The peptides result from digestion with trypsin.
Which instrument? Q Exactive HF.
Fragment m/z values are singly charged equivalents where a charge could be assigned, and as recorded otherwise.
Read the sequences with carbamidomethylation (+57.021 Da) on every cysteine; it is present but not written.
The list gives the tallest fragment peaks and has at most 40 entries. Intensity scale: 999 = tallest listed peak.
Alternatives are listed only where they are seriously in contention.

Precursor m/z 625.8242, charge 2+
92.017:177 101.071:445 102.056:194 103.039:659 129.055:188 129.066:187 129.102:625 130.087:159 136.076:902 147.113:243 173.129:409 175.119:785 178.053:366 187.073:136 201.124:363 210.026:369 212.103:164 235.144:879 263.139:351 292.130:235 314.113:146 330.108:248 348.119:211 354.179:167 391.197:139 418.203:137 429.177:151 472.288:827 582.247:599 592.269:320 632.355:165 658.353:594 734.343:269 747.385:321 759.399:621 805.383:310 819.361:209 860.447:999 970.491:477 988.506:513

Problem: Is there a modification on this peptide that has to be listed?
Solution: No, there is none to report.

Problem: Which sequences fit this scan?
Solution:
- VYQTTGEPLSR (0.99)

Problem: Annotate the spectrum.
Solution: {"175.119": "y1", "472.288": "y4", "658.353": "y6", "759.399": "y7", "860.447": "y8", "988.506": "y9", "263.139": "b2", "391.197": "b3", "970.491": "y9-H2O", "235.144": "a2", "173.129": "int. LS-CO", "187.073": "int. GE", "201.124": "int. LS", "292.130": "int. YQ", "101.071": "imm(Q)", "102.056": "imm(E)", "136.076": "imm(Y)"}

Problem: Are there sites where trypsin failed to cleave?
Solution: There are none.

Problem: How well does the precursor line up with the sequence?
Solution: Using the theoretical m/z of 625.8224, one obtains an error of +2.9 ppm.